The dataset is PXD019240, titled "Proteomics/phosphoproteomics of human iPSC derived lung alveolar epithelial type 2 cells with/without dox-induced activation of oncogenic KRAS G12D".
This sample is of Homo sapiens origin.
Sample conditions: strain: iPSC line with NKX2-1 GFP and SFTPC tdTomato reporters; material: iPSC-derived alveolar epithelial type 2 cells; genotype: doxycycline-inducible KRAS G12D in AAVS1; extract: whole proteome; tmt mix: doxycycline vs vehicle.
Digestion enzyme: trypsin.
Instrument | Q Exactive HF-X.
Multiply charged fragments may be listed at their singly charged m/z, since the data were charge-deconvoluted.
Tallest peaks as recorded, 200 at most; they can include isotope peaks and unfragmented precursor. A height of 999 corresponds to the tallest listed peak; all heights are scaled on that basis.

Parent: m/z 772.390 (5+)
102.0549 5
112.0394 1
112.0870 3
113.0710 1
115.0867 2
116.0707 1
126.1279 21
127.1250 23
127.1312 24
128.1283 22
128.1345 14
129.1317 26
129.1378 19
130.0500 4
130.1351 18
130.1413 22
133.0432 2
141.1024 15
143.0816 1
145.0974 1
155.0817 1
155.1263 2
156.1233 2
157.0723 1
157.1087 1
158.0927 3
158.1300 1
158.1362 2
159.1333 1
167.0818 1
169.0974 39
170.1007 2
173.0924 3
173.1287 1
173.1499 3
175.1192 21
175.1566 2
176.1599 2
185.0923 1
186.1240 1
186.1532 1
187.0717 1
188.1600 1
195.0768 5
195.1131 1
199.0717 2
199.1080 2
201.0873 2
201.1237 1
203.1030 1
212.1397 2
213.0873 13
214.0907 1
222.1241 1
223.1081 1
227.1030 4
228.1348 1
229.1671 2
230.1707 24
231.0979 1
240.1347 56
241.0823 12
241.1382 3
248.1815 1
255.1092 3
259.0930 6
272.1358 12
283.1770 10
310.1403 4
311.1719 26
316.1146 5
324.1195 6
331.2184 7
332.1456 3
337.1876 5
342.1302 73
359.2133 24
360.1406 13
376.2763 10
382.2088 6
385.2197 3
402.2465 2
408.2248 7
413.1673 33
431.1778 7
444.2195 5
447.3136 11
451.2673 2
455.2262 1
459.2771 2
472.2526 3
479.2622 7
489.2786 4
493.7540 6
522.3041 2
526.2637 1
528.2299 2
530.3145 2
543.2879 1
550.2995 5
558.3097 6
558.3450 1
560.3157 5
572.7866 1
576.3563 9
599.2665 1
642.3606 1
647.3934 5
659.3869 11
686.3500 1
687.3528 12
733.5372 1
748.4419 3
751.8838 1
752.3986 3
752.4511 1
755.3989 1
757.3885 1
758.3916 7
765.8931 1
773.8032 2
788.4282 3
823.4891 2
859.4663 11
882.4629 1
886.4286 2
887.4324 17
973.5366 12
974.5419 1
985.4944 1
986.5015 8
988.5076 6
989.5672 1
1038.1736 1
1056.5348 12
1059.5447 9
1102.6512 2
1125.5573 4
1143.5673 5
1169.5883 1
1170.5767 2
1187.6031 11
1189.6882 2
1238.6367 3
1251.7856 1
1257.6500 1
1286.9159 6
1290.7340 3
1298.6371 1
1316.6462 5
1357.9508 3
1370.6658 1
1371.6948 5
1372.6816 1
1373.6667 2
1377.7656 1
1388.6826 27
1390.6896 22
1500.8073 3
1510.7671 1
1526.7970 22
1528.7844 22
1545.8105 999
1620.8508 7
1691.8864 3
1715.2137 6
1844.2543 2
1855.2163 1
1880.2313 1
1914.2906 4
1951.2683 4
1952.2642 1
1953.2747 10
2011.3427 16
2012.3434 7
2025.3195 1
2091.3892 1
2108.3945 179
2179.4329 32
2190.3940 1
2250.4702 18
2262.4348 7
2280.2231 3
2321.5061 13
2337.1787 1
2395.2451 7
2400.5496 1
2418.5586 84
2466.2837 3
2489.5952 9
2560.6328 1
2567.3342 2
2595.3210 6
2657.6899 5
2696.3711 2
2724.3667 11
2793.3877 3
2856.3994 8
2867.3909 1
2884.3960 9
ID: [TMT6plex]-SEEGK[TMT6plex]LSTSQDAAC[Carbamidomethyl]K[TMT6plex]DAEEC[Carbamidomethyl]PETAEAK[TMT6plex] (confidence 60%)
Neutral mass: 3856.914 Da
Marked peaks:
immonium E 102.0549
reporter ion 126.1279
reporter ion 127.1250
reporter ion 127.1312
reporter ion 128.1283
reporter ion 128.1345
reporter ion 129.1317
reporter ion 129.1378
reporter ion 130.1351
reporter ion 130.1413
immonium C(cam) 133.0432
whole tag 230.1707
y1 376.2763
y2 447.3136
y7-NH3 2+ 479.2622
y3-H2O 558.3450
y3 576.3563
y4 647.3934
y5 748.4419
y6-H2O 859.4663
b5 989.5672
b6 1102.6512
b7 1189.6882
b8 1290.7340
b9 1377.7656
b11 1620.8508
b12 1691.8864
b15 2280.2231
b16 2395.2451
b17 2466.2837
a18 2567.3342
b18 2595.3210
a19 2696.3711
b19 2724.3667
a20 2856.3994
b20-NH3 2867.3909
b20 2884.3960